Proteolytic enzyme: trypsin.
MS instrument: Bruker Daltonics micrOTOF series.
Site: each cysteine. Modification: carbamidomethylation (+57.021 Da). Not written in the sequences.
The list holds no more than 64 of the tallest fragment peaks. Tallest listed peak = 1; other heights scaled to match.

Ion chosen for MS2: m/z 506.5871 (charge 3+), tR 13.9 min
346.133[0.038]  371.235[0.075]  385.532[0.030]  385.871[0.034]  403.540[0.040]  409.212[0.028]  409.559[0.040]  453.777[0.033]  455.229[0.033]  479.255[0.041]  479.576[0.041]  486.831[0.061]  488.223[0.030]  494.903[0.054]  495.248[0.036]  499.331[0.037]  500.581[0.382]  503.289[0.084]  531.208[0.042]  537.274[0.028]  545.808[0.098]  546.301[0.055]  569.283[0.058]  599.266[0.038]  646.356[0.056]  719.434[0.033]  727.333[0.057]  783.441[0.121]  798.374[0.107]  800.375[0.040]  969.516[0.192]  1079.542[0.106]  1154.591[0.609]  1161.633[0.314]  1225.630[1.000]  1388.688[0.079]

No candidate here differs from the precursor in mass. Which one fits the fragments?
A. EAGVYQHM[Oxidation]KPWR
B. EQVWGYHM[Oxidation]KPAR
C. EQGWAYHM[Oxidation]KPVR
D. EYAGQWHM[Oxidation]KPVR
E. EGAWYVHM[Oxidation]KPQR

Candidate D, EYAGQWHM[Oxidation]KPVR.

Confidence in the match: 95%
Fragment assignments: {"y3": 371.235, "y9 3+": 385.532, "y9 3+ iso1": 385.871, "y10 3+": 409.212, "y4": 499.331, "precursor-H2O 3+": 500.581, "y9-NH3 2+": 569.283, "y6-CH4SO": 719.434, "y6": 783.441, "y7": 969.516, "y9": 1154.591, "y10-CH4SO": 1161.633, "y10": 1225.630, "y11": 1388.688}